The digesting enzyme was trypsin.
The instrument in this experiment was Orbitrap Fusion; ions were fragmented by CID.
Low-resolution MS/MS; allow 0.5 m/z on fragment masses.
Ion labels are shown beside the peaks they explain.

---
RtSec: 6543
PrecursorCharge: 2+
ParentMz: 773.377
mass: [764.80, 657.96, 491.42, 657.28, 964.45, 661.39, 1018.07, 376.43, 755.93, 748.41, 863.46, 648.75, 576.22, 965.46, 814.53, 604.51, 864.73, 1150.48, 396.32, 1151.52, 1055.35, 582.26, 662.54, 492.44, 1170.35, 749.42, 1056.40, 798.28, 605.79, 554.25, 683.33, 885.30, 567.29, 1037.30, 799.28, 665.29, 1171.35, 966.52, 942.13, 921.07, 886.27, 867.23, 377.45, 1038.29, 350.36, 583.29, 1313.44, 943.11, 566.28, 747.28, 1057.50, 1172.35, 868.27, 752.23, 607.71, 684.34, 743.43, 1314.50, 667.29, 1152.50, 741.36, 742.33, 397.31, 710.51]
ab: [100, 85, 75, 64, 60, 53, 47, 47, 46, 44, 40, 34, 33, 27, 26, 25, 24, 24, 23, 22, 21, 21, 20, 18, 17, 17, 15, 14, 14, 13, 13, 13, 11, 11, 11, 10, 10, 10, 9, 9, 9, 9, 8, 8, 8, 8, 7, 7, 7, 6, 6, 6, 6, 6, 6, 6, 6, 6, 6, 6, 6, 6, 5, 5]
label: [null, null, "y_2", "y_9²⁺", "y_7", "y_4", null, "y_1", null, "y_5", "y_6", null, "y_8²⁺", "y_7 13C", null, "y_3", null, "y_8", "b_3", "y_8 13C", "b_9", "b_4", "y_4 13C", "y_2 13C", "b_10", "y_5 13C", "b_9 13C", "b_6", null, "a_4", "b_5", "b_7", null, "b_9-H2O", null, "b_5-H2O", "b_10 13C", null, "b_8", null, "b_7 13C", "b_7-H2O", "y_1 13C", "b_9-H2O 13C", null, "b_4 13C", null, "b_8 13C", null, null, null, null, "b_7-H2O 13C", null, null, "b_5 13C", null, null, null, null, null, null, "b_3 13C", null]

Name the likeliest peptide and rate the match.
TMYWTDSGLDK(tmt)
Reliability: 99%
Competing matches: none close